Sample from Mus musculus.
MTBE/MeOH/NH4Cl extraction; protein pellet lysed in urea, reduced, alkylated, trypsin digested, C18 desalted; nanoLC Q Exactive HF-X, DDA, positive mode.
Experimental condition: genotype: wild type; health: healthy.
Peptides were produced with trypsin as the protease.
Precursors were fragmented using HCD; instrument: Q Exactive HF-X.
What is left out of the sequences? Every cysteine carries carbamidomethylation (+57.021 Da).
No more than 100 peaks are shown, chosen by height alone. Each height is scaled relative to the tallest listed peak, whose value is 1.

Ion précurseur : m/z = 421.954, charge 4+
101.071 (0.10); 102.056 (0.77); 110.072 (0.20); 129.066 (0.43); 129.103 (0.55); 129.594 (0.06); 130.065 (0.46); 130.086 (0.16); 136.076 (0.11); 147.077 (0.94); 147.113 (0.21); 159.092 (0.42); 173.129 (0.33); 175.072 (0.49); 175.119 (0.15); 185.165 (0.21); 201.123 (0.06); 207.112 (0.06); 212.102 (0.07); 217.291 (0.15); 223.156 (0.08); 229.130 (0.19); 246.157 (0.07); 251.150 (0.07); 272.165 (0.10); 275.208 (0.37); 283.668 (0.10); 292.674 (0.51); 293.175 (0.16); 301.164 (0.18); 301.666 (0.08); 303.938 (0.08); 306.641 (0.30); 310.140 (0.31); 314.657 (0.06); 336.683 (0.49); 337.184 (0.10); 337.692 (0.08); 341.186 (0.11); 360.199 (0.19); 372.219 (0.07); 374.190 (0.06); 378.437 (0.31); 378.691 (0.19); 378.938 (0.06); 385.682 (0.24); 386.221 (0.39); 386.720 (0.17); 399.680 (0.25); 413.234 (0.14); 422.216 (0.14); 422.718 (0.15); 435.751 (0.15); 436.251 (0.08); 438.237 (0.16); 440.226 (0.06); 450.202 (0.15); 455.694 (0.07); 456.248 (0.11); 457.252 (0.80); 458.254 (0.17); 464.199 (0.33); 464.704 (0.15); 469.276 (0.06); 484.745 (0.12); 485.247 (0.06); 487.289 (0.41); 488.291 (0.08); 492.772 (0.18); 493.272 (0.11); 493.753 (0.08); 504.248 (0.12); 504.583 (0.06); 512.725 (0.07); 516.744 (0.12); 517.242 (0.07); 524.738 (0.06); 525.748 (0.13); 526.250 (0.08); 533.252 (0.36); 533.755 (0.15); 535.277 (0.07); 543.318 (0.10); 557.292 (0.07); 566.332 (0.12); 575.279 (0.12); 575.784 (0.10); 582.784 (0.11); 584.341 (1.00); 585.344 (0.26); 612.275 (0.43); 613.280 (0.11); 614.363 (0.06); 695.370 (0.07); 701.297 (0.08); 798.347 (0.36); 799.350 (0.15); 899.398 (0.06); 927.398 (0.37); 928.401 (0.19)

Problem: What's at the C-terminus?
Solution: Lysine (K)

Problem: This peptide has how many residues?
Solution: The peptide is 14 residues long.

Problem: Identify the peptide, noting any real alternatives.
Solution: SSPERNDWEPPDKK (prob. 99%)

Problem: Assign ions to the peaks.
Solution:
mz,ion
102.056,imm(E)
129.103,y_1-H2O
129.594,y_2-NH3^2
130.086,y_1-NH3
147.077,a_2
147.113,y_1
159.092,imm(W)
175.072,b_2
275.208,y_2
283.668,y_5-H2O^2
292.674,y_5^2
293.175,y_5^2 13C
310.140,internal PPD
378.437,y_12^4
378.691,y_12^4 13C
438.237,internal PPDK
469.276,y_4-H2O
487.289,y_4
488.291,y_4 13C
504.248,y_12^3
504.583,y_12^3 13C
566.332,y_5-H2O
584.341,y_5
585.344,y_5 13C
612.275,internal PERND
613.280,internal PERND 13C
695.370,y_6-H2O